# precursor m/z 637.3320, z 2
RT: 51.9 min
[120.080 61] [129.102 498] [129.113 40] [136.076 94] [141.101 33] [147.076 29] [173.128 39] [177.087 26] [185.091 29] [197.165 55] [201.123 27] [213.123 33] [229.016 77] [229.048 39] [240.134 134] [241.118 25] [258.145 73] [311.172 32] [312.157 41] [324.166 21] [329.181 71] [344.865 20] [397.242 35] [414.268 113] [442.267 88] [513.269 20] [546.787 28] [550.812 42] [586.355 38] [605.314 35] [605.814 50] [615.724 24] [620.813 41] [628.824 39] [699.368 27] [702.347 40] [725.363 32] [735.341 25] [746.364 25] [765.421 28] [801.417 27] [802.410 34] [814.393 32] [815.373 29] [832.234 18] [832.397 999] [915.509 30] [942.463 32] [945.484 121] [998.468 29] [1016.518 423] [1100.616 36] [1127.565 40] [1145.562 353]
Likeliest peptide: KEAIPSRFYY
Estimated confidence: very high
Alternative assignments: -
Molecular formula: C61H88N14O16; Monoisotopic mass: 1272.6503 Da; Error: -0.6 ppm; Share of listed intensity explained: 66%; Source protein: Glycerophosphocholine cholinephosphodiesterase ENPP6 (ENPP6, Q6UWR7); Location: 301-310; Species: Homo sapiens; Measured neutral mass: 1272.649 Da
Annotation: 832.397: y(6), 1016.518: y(8), 1145.562: y(9), 240.134: b(2)-H2O, 945.484: y(7), 414.268: a(4), 136.076: Imm-Y, 442.267: b(4), 258.145: b(2), 329.181: b(3), 120.080: Imm-F, 312.157: b(3)-NH3, 1127.565: y(9)-H2O, 129.113: Imm-R, 628.824: prec-NH3^2, 311.172: b(3)-H2O, 814.393: y(6)-H2O, 185.091: int PS, 815.373: y(6)-NH3, 765.421: b(7)-NH3, 546.787: b(9)^2, 241.118: b(2)-NH3, 735.341: y(5)

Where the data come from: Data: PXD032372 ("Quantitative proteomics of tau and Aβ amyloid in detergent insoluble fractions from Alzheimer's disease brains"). Biological source: Homo sapiens. Sample details: material: frontal cortex; clinical group: Alzheimer's disease. The protease here was Lys-N. Data were collected with HCD fragmentation on Orbitrap Eclipse.